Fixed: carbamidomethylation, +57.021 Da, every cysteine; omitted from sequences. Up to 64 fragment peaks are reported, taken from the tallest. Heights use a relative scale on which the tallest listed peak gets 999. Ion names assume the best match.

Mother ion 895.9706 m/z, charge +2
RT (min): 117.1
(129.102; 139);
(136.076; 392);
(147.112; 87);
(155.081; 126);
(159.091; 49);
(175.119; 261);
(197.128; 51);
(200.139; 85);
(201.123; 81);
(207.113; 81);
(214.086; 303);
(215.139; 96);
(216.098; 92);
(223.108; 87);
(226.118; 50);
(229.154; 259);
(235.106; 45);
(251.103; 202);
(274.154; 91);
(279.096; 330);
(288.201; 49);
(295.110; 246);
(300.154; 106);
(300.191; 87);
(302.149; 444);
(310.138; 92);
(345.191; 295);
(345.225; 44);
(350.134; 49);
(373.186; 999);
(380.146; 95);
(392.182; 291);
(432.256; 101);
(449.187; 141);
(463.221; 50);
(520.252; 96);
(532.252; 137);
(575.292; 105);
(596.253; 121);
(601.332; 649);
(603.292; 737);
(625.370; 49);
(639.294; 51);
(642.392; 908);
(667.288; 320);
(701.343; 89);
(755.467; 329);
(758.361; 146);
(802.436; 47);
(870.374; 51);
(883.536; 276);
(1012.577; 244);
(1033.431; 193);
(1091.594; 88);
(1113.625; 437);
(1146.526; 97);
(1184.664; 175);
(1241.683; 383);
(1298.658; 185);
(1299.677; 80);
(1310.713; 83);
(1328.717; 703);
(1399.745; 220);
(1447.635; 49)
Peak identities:
| m/z | ion |
|---|---|
| 136.076 | imm Y |
| 175.119 | y1 |
| 201.123 | internal LS |
| 216.098 | internal ASG |
| 251.103 | a2 |
| 279.096 | b2 |
| 288.201 | y2 |
| 300.154 | internal DLA |
| 345.225 | y3 |
| 392.182 | b3 |
| 432.256 | y4 |
| 463.221 | b4 |
| 625.370 | y6-NH3 |
| 642.392 | y6 |
| 883.536 | y8 |
| 1012.577 | y9 |
| 1113.625 | y10 |
| 1184.664 | y11 |
| 1241.683 | y12 |
| 1310.713 | y13-H2O |
| 1328.717 | y13 |
| 1399.745 | y14 |
Candidates: {"YDLASGATEQLPLSGLR": "99%"}
Mods: none
Backbone bonds with an ion: 13 of 16
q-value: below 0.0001
Protein: Sortilin-related receptor (Sorl1, O88307)
Species: Mus musculus

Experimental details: Origin (species): Mus musculus. Sample conditions: material: whole brain; genotype: wild type (Grb2 fl/fl control). Enzymatic digestion was performed using trypsin. Which instrument and fragmentation? Q Exactive Plus and HCD.